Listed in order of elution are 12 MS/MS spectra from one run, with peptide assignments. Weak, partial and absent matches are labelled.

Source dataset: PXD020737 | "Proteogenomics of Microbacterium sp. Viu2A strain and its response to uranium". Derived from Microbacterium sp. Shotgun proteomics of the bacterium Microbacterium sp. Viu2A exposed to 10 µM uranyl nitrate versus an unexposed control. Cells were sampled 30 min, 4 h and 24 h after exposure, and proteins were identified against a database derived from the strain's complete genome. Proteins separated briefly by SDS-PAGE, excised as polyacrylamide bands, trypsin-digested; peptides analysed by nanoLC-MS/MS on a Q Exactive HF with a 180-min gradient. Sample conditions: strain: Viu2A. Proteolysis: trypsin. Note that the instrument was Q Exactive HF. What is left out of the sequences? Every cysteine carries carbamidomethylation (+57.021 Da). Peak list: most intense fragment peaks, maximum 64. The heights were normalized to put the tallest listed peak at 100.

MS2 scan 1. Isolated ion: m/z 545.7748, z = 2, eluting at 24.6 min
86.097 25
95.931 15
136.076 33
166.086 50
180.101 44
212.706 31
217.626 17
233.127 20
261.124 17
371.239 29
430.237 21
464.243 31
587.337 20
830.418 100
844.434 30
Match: YPPEEVQTK
P(correct): 90%
Labelled peaks:
mz,ion
136.076,Y immonium
233.127,a2+
261.124,b2+
464.243,y8++
830.418,y7+

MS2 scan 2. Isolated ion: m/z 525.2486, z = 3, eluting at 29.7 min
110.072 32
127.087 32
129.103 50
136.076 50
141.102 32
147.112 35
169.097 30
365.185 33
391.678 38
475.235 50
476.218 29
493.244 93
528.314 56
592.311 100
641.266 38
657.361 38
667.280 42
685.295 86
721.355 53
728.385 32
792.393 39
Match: GPHYETPAEVQM(+15.99)AK
P(correct): 99%
Labelled peaks:
mz,ion
110.072,H immonium
127.087,a2+
129.103,y1-H2O+
136.076,Y immonium
141.102,internal-PA-CO
147.112,y1+
169.097,internal-PA
365.185,y3+
391.678,b7++
475.235,y4-H2O+
476.218,y4-NH3+
493.244,y4+
528.314,y5-CH4SO+
592.311,y5+
657.361,y6-CH4SO+
667.280,b6-H2O+
685.295,b6+
721.355,y6+
792.393,y7+

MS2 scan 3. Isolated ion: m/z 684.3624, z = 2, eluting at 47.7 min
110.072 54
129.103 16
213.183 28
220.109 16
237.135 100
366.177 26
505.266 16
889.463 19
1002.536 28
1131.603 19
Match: VHEIAAELGVDSK
P(correct): 90%
Labelled peaks:
mz,ion
110.072,H immonium
129.103,y1-H2O+
237.135,b2+
366.177,b3+
505.266,y5+
889.463,y9+
1002.536,y10+
1131.603,y11+

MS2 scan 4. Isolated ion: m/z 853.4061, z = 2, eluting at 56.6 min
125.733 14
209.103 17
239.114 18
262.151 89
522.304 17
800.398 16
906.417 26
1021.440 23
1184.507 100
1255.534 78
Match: LVTHAYDVLSDDDSR
P(correct): 90%
Labelled peaks:
mz,ion
209.103,internal-HA
239.114,internal-TH
262.151,y2+
522.304,b5+
800.398,b7+
906.417,y8+
1021.440,y9+
1184.507,y10+
1255.534,y11+

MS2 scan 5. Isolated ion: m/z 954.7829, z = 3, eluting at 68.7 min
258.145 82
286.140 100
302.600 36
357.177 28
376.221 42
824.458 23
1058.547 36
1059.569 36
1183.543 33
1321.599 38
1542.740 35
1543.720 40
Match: DGLAADEHNFLHPEEEPHTAYLTQK
P(correct): 90%
Labelled peaks:
mz,ion
258.145,a3+
286.140,b3+
357.177,b4+
376.221,y3+
824.458,y7+
1058.547,y9+
1183.543,b11+
1542.740,y13+

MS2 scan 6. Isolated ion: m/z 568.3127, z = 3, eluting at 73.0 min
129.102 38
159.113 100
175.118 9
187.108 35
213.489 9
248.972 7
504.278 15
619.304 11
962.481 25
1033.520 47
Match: SVEILKATEIDESIR
P(correct): 90%
Labelled peaks:
mz,ion
159.113,a2+
175.118,y1+
187.108,b2+
504.278,y4+
619.304,y5+
962.481,y8+
1033.520,y9+

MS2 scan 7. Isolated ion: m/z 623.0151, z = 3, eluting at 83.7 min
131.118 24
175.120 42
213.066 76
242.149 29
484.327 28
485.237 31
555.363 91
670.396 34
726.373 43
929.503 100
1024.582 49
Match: LQAGGGELVIGTTDAPIVR
P(correct): 90%
Labelled peaks:
mz,ion
175.120,y1+
242.149,b2+
484.327,y4+
555.363,y5+
670.396,y6+
726.373,b8+
929.503,y9+
1024.582,y10-H2O+

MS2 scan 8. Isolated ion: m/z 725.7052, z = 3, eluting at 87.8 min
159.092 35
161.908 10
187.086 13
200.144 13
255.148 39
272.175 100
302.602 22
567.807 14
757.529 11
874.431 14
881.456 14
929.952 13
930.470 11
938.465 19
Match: WIQGAELNEPRPELFYGR
P(correct): 60%
Labelled peaks:
mz,ion
159.092,W immonium
272.175,a2+
567.807,y9++
874.431,y15++
881.456,y7+
929.952,y16-NH3++
938.465,y16++

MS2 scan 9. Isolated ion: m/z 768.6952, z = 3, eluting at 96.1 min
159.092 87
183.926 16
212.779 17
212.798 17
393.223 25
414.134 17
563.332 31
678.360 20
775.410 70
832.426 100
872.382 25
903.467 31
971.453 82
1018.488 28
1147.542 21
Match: EHGFGSGSLVWEDAGPDAVAFR
P(correct): 90%
Labelled peaks:
mz,ion
159.092,W immonium
393.223,y3+
563.332,y5+
678.360,y6+
775.410,y7+
832.426,y8+
872.382,b9+
903.467,y9+
971.453,b10+
1018.488,y10+
1147.542,y11+

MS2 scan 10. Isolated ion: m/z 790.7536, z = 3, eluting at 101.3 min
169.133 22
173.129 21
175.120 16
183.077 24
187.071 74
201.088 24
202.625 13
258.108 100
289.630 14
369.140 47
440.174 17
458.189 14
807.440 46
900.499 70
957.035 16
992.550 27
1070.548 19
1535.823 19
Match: EAGEALSVGVVGNAAEVFPELRR
P(correct): 90%
Labelled peaks:
mz,ion
175.120,y1+
183.077,b2-H2O+
187.071,internal-GE
201.088,b2+
258.108,b3+
369.140,b4-H2O+
440.174,b5-H2O+
458.189,b5+
807.440,y15++
900.499,y17++
957.035,y18++
992.550,y19++

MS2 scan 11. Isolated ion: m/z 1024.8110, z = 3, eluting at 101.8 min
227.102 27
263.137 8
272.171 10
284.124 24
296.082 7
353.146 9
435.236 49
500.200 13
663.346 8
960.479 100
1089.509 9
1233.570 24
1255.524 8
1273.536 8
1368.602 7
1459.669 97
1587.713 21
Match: VYFGENSPEYSIVGAPEGSEPAEIDYPR
P(correct): 90%
Labelled peaks:
mz,ion
227.102,internal-PE
263.137,b2+
272.171,y2+
284.124,internal-PEG
435.236,y3+
500.200,internal-PEGSE
663.346,y5+
960.479,y8+
1089.509,y9+
1233.570,y11+
1255.524,b11-H2O+
1273.536,b11+
1368.602,b12-H2O+
1459.669,y13+
1587.713,y15+

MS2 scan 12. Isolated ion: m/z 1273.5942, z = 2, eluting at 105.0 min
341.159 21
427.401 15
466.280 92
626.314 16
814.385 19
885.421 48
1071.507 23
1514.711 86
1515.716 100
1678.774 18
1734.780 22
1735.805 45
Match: VTVNDPWGYGGSLEWATSCPPPR
P(correct): 90%
Labelled peaks:
mz,ion
341.159,internal-PWG
466.280,y4+
626.314,b6+
814.385,y7+
885.421,y8+
1071.507,y9+
1514.711,y14+
1515.716,y14+ 13C
1734.780,y16+